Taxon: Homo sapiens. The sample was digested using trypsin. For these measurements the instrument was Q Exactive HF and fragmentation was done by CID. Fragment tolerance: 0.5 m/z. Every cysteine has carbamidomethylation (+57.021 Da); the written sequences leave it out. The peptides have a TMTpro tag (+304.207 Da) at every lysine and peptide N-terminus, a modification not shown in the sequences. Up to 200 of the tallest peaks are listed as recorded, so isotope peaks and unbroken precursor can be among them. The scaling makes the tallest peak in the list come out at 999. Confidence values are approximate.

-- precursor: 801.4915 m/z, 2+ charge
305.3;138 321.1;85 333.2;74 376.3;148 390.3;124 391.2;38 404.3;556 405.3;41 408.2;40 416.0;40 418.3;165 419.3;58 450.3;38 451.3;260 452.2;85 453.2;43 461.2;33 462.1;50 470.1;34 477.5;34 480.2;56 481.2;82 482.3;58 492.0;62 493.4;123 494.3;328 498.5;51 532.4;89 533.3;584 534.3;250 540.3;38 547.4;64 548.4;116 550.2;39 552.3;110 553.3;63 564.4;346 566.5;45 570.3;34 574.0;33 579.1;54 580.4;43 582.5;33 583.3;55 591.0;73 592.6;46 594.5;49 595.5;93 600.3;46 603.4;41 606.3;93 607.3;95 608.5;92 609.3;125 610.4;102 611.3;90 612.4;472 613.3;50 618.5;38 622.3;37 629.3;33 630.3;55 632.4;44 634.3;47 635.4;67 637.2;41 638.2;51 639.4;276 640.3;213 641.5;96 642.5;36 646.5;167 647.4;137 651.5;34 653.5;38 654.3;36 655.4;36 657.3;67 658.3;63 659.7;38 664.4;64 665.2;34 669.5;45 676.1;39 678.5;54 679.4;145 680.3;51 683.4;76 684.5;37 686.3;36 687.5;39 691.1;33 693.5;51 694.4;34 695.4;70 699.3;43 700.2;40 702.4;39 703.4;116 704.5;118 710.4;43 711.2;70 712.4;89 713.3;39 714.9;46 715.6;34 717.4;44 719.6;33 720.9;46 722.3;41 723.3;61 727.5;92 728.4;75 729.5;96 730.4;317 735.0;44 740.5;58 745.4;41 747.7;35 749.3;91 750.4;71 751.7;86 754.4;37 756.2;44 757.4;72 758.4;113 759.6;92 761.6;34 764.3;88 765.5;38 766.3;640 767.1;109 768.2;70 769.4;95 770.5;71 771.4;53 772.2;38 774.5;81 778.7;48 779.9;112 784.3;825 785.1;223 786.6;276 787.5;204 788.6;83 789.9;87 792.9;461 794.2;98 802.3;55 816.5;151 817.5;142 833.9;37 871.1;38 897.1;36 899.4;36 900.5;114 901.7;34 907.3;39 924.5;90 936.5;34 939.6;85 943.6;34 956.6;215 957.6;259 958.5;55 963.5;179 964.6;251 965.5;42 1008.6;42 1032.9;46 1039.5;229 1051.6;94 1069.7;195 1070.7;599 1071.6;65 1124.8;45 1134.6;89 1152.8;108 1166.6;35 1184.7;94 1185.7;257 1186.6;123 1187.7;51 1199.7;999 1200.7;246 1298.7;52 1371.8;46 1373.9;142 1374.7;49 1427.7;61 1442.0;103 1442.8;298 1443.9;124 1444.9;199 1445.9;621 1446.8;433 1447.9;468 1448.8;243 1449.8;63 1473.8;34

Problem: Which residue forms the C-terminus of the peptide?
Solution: It is lysine (K).

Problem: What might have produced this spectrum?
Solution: LDLGLFSTK [very high]

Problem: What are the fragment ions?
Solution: y1 = 451.3, y2 = 552.3, y3 = 639.4, y4 = 786.6, y6 = 956.6, y7 = 1069.7, y8 = 1184.7, b1 = 418.3, b2 = 533.3, b3 = 646.5, b4 = 703.4, b5 = 816.5, b6 = 963.5, y7-H2O = 1051.6, y8-H2O = 1166.6, a1 = 390.3, precursor-H2O++ = 792.9, b1 isotope = 419.3, y1 isotope = 452.2, b2 isotope = 534.3

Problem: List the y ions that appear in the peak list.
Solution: y1, y2, y3, y4, y6, y7 and y8.